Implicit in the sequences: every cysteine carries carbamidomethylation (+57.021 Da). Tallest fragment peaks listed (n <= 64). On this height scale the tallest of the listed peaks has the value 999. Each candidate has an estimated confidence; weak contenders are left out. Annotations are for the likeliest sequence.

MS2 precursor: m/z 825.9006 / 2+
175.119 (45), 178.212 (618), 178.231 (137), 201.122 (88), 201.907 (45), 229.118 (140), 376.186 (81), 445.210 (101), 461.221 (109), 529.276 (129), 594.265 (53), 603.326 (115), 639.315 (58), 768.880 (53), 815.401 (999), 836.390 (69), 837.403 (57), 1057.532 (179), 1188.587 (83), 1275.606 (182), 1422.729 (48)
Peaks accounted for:
175.119 → y1 +R
603.326 → y5
815.401 → y7 +PD
1057.532 → y8 +K[GG]
529.276 → y8++
1188.587 → y9 +M
1275.606 → y10 +S
229.118 → b2 +DL
376.186 → b3 +F
594.265 → b5 +SM
836.390 → b6 +K[GG]
445.210 → b4-H2O
201.122 → a2
461.221 → SMK[GG] internal
Shortlist: {"DLFSMK[GG]PDQSNVR": "99%"}
Modifications: a diglycine remnant of ubiquitin on K6
Elemental formula: C69H111N21O24S
Monoisotopic mass: 1649.7832 Da
Precursor error: +2.1 ppm
Matched intensity: 70%
Cleavages seen: 7 of 12
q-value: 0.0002
Protein: Solute carrier family 12 member 7 (SLC12A7, Q9Y666)
Protein positions: 1003-1015
Stretches of unproven order: D1-L2, P7-D8, Q9-V12

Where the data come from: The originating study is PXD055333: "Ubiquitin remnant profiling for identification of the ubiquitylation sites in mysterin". Species of origin: Homo sapiens. Experimental condition: strain: HEK293T; material: cells; genotype: mysterin wild type overexpression; extract: K-ε-GG ubiquitin remnant peptide enrichment. Proteins were cut into peptides with trypsin. Acquisition details: instrument Orbitrap Fusion Lumos, fragmentation HCD.